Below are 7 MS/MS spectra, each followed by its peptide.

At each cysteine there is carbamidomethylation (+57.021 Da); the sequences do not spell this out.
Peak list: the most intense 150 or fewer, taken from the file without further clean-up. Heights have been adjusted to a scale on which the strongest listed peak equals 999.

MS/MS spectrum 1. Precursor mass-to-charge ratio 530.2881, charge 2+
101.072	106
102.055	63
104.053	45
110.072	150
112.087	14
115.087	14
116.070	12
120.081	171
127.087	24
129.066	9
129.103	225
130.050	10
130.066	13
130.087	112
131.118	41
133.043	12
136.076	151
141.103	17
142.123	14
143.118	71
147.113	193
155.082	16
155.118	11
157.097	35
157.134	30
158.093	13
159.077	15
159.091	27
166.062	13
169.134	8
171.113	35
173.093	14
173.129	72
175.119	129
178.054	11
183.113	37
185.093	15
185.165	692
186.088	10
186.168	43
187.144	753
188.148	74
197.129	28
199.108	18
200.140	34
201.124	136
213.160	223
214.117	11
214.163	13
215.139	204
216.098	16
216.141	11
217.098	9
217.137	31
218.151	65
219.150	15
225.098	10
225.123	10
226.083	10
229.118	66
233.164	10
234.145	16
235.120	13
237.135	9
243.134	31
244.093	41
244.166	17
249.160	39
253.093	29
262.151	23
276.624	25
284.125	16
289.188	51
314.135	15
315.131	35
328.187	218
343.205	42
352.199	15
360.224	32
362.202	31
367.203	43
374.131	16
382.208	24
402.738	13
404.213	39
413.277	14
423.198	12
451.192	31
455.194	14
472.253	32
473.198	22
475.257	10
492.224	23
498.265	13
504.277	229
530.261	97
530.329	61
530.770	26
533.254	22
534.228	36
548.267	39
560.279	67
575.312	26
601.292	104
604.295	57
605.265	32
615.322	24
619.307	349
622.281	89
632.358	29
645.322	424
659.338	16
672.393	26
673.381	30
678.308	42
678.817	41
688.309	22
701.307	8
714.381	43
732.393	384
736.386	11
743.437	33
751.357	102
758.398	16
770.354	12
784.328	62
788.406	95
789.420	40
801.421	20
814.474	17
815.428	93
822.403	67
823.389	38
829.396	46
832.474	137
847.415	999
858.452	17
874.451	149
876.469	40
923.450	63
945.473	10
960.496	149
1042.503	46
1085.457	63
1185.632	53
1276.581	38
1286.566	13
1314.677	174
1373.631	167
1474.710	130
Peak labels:
  147.113 y_1+
  360.224 y_3+
  504.277 y_5+
  619.307 y_6+
  732.393 y_7+
  847.415 y_8+
  960.496 y_9+
  213.160 b_2+
  328.187 b_3+
  129.103 y_1-H2O+
  130.087 y_1-NH3+
  601.292 y_6-H2O+
  714.381 y_7-H2O+
  185.165 a_2+
  374.131 DGSN internal
  186.168 a_2+ 13C
  214.163 b_2+ 13C
Candidates, best first: {"VLDIDGSNVK": "firm"}

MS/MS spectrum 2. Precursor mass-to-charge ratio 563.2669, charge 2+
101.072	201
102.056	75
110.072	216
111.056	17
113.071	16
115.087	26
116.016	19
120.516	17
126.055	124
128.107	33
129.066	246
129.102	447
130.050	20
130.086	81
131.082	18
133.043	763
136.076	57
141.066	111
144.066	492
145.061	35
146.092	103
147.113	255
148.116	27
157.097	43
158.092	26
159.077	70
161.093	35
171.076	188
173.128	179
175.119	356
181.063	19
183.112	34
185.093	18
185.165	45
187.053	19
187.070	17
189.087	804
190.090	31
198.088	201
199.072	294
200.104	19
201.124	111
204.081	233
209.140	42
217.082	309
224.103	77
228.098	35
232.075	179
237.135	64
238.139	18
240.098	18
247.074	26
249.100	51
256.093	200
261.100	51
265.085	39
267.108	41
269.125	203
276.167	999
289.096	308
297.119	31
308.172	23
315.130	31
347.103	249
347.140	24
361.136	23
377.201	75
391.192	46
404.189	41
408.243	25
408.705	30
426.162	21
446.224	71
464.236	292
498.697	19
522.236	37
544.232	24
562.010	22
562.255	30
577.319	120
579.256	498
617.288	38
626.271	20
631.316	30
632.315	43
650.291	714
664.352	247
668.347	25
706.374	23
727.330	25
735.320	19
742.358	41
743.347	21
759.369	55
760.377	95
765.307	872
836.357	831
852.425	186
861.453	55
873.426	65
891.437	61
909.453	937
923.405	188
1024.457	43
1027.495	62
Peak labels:
  147.113 y_1+
  377.201 y_3+
  464.236 y_4+
  577.319 y_5+
  664.352 y_6+
  852.425 y_8+
  909.453 y_9+
  217.082 b_2+
  361.136 b_4+
  129.102 y_1-H2O+
  130.086 y_1-NH3+
  446.224 y_4-H2O+
  891.437 y_9-H2O+
  199.072 b_2-H2O+
  256.093 b_3-H2O+
  189.087 a_2+
  102.056 imm E
  148.116 y_1+ 13C
  190.090 a_2+ 13C
Candidates, best first: {"DTGSTSLSTEK": "firm"}

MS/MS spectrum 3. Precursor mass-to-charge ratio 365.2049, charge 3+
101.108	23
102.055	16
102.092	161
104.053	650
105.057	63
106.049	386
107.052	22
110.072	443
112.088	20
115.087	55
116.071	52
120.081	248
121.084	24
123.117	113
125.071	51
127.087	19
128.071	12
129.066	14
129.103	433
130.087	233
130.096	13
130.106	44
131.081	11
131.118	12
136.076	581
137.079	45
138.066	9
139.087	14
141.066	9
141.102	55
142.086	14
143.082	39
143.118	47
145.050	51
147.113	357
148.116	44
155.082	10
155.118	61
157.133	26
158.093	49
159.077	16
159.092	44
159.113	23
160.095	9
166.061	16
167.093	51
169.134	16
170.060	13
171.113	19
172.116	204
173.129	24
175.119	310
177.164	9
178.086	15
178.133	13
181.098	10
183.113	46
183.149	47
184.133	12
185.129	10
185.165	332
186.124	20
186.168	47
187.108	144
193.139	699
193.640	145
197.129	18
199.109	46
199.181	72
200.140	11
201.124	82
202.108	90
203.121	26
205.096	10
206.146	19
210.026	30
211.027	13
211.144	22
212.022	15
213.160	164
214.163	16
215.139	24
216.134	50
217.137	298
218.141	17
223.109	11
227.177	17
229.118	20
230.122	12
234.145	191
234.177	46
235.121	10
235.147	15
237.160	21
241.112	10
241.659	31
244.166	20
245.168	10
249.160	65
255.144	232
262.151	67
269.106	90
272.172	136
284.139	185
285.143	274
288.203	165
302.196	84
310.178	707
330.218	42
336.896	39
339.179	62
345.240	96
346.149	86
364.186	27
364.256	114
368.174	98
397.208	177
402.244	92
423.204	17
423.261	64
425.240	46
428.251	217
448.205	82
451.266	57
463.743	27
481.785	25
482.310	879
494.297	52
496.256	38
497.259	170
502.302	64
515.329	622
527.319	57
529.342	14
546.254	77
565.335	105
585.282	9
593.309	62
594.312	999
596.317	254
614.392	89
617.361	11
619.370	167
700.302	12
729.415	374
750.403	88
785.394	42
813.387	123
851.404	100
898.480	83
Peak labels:
  175.119 y_1+
  272.172 y_2+
  482.310 y_4+
  241.659 y_4++
  619.370 y_5+
  750.403 y_6+
  425.240 y_7++
  481.785 y_8++
  158.093 y_1-NH3+
  255.144 y_2-NH3+
  217.137 a_2+
  368.174 VMH internal
  104.053 imm M
  110.072 imm H
  112.088 imm R-NH3
  105.057 imm M 13C
  218.141 a_2+ 13C
Candidates, best first: {"MIVMHPLPR": "firm"}

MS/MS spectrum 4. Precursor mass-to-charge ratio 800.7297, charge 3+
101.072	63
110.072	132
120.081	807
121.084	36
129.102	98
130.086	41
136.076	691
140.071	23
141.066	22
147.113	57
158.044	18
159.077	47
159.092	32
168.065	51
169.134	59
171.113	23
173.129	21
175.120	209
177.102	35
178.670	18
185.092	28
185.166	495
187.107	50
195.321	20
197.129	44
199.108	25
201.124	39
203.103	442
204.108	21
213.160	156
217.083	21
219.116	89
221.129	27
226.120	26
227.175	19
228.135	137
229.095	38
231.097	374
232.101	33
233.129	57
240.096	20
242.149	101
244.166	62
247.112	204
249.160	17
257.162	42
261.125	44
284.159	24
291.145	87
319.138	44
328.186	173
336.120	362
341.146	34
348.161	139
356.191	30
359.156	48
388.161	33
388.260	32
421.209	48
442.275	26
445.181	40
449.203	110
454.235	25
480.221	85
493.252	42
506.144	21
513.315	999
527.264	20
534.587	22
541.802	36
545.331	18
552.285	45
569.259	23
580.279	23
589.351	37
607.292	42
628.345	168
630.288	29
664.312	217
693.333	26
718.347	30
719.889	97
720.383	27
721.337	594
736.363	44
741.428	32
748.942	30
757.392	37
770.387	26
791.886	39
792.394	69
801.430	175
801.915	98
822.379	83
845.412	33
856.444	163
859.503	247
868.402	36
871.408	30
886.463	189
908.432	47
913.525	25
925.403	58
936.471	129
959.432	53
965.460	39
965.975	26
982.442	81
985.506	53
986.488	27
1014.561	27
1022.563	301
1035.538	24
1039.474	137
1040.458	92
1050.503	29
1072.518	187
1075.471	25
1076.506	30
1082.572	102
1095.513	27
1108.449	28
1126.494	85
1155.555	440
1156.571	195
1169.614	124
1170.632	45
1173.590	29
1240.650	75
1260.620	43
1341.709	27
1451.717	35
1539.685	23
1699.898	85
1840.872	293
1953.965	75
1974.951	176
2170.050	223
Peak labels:
  175.120 y_1+
  513.315 y_5+
  257.162 y_5++
  628.345 y_6+
  741.428 y_7+
  856.444 y_8+
  985.506 y_9+
  493.252 y_9++
  1072.518 y_10+
  1451.717 y_13+
  2170.050 y_20+
  231.097 b_2+
  359.156 b_4+
  341.146 b_4-H2O+
  454.235 b_5-H2O+
  569.259 b_6-NH3+
  845.412 b_8-NH3+
  203.103 a_2+
  242.149 AGL internal
  356.191 AGLN internal
  388.161 YSH internal
  110.072 imm H
  136.076 imm Y
  204.108 a_2+ 13C
  232.101 b_2+ 13C
Candidates, best first: {"TEAGLNLYSHELSEDIDPVAAR": "good"}

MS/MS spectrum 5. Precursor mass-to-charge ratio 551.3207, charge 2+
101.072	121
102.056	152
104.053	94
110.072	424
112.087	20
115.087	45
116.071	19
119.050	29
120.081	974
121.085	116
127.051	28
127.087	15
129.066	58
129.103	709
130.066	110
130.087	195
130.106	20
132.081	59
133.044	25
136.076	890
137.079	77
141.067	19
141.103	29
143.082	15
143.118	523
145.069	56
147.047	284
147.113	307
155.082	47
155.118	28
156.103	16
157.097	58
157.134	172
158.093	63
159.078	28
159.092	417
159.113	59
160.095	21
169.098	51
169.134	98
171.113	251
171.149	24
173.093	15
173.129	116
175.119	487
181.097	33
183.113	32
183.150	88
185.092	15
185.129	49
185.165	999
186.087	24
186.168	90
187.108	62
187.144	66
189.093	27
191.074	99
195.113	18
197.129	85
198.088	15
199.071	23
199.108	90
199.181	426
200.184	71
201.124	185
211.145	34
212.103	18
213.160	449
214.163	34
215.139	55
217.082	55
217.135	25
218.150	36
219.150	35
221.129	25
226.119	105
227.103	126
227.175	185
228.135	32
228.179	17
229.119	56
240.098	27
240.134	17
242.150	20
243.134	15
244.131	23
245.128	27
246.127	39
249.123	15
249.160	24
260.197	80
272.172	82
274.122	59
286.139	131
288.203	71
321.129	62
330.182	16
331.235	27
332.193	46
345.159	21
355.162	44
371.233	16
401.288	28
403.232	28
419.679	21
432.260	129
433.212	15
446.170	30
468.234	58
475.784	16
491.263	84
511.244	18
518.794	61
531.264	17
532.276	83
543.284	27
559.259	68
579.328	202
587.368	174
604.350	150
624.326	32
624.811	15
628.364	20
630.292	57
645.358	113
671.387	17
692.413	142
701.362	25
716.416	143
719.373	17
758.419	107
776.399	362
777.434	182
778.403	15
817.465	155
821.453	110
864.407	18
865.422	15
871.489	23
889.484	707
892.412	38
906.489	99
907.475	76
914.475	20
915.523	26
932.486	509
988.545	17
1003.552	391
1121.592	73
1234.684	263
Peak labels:
  147.113 y_1+
  218.150 y_2+
  331.235 y_3+
  491.263 y_4+
  604.350 y_5+
  719.373 y_6+
  776.399 y_7+
  889.484 y_8+
  988.545 y_9+
  213.160 b_2+
  129.103 y_1-H2O+
  130.087 y_1-NH3+
  201.124 y_2-NH3+
  701.362 y_6-H2O+
  185.165 a_2+
  286.139 LGD internal
  345.159 CLA internal
  446.170 GDIC internal
  133.044 imm C(cam)
  130.106 y_1-H2O+ 13C
  186.168 a_2+ 13C
  214.163 b_2+ 13C
Candidates, best first: {"LVLGDICLAK": "firm"}

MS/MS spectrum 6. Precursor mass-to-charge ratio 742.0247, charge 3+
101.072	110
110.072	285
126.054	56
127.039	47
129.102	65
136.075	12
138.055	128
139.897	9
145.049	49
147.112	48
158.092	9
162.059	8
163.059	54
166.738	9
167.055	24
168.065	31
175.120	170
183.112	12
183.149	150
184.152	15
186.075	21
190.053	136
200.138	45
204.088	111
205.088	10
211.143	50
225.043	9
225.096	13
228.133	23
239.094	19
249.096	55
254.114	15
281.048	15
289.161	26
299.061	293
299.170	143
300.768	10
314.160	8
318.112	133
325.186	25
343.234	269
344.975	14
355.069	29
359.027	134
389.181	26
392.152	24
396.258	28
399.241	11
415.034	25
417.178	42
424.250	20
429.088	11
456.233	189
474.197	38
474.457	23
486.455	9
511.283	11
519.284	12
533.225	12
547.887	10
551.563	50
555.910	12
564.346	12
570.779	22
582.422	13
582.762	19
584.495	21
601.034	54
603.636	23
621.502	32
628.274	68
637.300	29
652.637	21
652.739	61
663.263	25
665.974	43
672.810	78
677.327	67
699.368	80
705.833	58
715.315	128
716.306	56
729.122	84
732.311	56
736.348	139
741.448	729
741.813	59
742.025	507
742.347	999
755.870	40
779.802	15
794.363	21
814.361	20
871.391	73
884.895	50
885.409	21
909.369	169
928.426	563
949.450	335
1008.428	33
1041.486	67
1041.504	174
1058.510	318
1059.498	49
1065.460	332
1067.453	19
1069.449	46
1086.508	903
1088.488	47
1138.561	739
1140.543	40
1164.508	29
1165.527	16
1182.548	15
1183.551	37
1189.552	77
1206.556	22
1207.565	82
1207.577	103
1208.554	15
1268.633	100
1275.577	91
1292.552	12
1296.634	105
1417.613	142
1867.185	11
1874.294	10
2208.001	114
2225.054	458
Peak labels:
  175.120 y_1+
  456.233 y_4+
  628.274 y_6+
  715.315 y_7+
  871.391 y_9+
  928.426 y_10+
  1041.504 y_11+
  1138.561 y_12+
  637.300 b_7+
  949.450 b_10+
  1086.508 b_11+
  1183.551 b_12+
  1296.634 b_13+
  677.327 b_14++
  705.833 b_15++
  158.092 y_1-NH3+
  392.152 b_5-H2O+
  1165.527 b_12-H2O+
  1058.510 a_11+
  736.348 precursor-NH3+++
  742.025 precursor+++
  183.149 PL-CO internal
  211.143 PL internal
  228.133 LGG internal
  325.186 PLGG internal
  511.283 PLGGVS internal
  101.072 imm Q
  110.072 imm H
  184.152 PL-CO internal 13C
Candidates, best first: {"(pyro)-QPGSGARPTNHPLGGVSGDSGHR": "good"}

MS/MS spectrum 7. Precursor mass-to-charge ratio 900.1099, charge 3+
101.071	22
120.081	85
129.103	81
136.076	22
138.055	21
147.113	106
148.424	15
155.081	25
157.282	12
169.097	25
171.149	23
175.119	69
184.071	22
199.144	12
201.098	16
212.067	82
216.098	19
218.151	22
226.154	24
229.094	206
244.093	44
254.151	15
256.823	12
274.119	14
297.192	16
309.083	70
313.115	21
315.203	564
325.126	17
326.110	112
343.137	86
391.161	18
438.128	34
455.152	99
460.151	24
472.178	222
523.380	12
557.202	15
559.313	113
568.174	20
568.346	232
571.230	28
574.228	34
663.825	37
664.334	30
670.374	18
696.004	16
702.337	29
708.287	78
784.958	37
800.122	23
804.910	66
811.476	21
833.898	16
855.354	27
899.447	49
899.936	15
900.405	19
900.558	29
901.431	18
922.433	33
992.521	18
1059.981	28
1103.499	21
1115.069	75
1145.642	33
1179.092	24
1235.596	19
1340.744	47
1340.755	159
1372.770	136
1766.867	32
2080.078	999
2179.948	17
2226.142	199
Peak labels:
  147.113 y_1+
  218.151 y_2+
  315.203 y_3+
  568.346 y_6+
  811.476 y_9+
  2080.078 y_20+
  229.094 b_2+
  343.137 b_3+
  472.178 b_4+
  129.103 y_1-H2O+
  297.192 y_3-H2O+
  212.067 b_2-NH3+
  325.126 b_3-H2O+
  326.110 b_3-NH3+
  455.152 b_4-NH3+
  201.098 a_2+
  155.081 PG internal
  169.097 AP internal
  216.098 NE-CO internal
  244.093 NE internal
  254.151 PGV internal
  391.161 NEF internal
  571.230 PCQNA internal
  708.287 PCQNAH internal
  101.071 imm Q
  120.081 imm F
Candidates, best first: {"NNNEFPCQNAHPHITIATAPGVPAK": "good"}

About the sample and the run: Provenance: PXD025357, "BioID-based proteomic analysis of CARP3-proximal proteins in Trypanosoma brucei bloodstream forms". In terms of species, the sample is from Trypanosoma brucei. Proteins were cut into peptides with trypsin. Measurements were performed with Q Exactive as the instrument. Charge deconvolution was applied to those fragments whose charge was readable.